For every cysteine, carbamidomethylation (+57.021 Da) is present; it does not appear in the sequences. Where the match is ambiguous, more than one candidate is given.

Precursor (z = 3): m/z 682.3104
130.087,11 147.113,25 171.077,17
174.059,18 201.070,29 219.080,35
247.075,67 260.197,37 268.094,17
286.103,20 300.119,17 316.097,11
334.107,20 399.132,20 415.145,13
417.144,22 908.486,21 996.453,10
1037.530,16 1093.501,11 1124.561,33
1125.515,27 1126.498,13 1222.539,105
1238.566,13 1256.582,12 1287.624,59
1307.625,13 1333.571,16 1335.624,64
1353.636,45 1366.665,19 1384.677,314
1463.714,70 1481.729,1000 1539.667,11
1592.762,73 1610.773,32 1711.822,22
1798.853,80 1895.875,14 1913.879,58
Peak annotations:
130.087 → y1-NH3
147.113 → y1
219.080 → a2
247.075 → b2
260.197 → y2
316.097 → b3-H2O
334.107 → b3
417.144 → b4-H2O
908.486 → y7
1037.530 → y8
1124.561 → y9
1287.624 → y10
1366.665 → y11-H2O
1384.677 → y11
1463.714 → y12-H2O
1481.729 → y12
1592.762 → y13-H2O
1610.773 → y13
1711.822 → y14
1798.853 → y15
1895.875 → y16-H2O
1913.879 → y16
Best candidate: MDSTEPPYSESRFEEIK
Certainty: 0.99
Modifications: none
Calculated mass: 2043.9095 Da
Precursor error: -0.1 ppm
Explained intensity: 81%
Bonds covered: 12 of 16
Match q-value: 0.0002

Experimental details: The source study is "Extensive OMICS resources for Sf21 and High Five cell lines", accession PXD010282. Species listed for the study: Spodoptera frugiperda and Trichoplusia ni. Conditions of this sample: strain: High Five; material: cells; extract: tryptic peptides, high pH reversed-phase prefractionated; method: MaxQuant Andromeda peak list, HCD FTMS. Peptides were produced with trypsin as the protease. Processing: isotope clusters collapsed and converted to charge 1; other peaks left as measured.